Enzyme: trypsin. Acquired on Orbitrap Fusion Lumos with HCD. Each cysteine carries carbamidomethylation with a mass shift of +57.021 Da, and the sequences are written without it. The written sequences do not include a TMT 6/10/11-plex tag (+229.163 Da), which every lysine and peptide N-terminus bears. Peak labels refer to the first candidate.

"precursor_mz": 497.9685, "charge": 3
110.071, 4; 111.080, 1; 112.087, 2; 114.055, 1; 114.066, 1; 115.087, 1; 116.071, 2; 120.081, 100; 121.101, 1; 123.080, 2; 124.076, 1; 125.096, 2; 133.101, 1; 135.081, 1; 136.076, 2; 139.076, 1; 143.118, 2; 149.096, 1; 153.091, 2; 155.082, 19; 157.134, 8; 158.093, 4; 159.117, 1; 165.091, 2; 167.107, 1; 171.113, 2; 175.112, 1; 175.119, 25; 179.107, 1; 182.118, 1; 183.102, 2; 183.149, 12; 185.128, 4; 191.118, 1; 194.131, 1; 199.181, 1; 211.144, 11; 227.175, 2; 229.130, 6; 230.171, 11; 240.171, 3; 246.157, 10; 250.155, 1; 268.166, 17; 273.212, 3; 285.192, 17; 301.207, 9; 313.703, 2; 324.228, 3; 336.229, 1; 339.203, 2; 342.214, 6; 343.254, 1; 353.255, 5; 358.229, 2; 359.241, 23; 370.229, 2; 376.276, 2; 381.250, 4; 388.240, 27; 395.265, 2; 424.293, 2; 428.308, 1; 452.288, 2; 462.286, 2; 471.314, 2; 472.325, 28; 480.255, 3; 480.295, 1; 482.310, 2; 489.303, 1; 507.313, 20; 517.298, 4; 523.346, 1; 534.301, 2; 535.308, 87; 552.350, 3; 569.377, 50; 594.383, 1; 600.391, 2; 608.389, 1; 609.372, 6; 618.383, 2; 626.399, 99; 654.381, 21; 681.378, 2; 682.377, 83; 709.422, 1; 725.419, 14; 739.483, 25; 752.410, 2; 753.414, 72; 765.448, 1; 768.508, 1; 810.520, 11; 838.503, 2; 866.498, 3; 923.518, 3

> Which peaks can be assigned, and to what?
112.09 (imm R-NH3); 120.08 (imm F); 143.12 (int IG-CO); 155.08 (int GP); 157.13 (int AI-CO); 158.09 (y1-NH3); 171.11 (int IG); 175.12 (y1); 183.15 (int PL-CO); 185.13 (int AI); 199.18 (int LL-CO); 211.14 (int PL); 227.18 (int LL); 229.13 (y2-NH3); 230.17 (whole tag); 246.16 (y2); 268.17 (int IGP); 273.21 (a1); 285.19 (y5 2+); 301.21 (b1); 313.70 (y6 2+); 324.23 (int PLL); 339.20 (int AIGP); 342.21 (y3-NH3); 359.24 (y3); 370.23 (b2-H2O); 381.25 (int IGPL); 388.24 (b2); 395.27 (int PLLA); 472.33 (y4); 507.31 (a3); 517.30 (b3-H2O); 535.31 (b3); 552.35 (y5-NH3); 569.38 (y5); 609.37 (y6-NH3); 626.40 (y6); 654.38 (a4); 682.38 (b4); 725.42 (a5); 739.48 (y7); 753.41 (b5); 810.52 (y8); 838.50 (a6); 866.50 (b6); 923.52 (b7)

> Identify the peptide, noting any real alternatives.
{"ASFFAIGPLLAR": "99%"}

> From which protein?
UDP-N-acetylglucosamine 1-carboxyvinyltransferase (murA, Q31QC2), residues 65 to 76.

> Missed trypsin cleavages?
Zero missed sites.

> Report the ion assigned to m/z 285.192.
The signal at m/z 285.192 corresponds to y5 2+, namely the last 5 residues (PLLAR), charge 2+.

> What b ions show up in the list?
b1, b2, b3, b4, b5, b6 and b7.